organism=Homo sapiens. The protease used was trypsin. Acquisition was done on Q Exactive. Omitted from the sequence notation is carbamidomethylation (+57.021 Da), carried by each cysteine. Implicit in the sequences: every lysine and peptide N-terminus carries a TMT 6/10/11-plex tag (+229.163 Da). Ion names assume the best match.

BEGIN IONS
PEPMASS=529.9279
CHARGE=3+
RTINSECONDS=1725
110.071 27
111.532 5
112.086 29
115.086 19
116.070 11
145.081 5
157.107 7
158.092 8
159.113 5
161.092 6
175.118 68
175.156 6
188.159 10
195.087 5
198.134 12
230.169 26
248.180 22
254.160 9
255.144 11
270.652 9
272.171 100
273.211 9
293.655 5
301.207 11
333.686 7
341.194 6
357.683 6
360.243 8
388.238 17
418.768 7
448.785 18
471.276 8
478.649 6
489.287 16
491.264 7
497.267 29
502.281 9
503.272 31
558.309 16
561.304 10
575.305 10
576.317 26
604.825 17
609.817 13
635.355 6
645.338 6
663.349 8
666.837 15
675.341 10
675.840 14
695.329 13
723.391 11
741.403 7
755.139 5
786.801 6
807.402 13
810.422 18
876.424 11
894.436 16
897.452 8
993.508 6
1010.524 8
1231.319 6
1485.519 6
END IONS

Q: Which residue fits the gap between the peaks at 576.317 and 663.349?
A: Gap of 87.032 observed, consistent with residue mass 87.032 for serine (S).

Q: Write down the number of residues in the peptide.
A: 13 residues long.

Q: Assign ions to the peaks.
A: y1 at 175.118; y2 at 272.171; b1 at 301.207; b2 at 388.238; b3 at 489.287; b4 at 576.317; b5 at 663.349; b7 at 807.402; b8 at 894.436; b9 at 993.508; b10++ at 575.305; y1-H2O at 157.107; y1-NH3 at 158.092; y2-H2O at 254.160; y2-NH3 at 255.144; y3-H3PO4 at 341.194; b3-H2O at 471.276; b4-H2O at 558.309; b5-H2O at 645.338; b8-H2O at 876.424; b11-H3PO4++ at 609.817; a1 at 273.211; a2 at 360.243; a5 at 635.355; parent-H3PO4+++ at 497.267; immonium R-NH3 at 112.086; intact tag at 230.169

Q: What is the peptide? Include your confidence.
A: ASTSSSGSVRS(+79.97)PR
Estimated confidence: very high

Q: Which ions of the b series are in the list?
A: b1, b2, b3, b4, b5, b7, b8, b9 and b10.

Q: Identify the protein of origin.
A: Protein ELFN1 (ELFN1, P0C7U0), residues 638 to 650.

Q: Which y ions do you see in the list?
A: y1 and y2.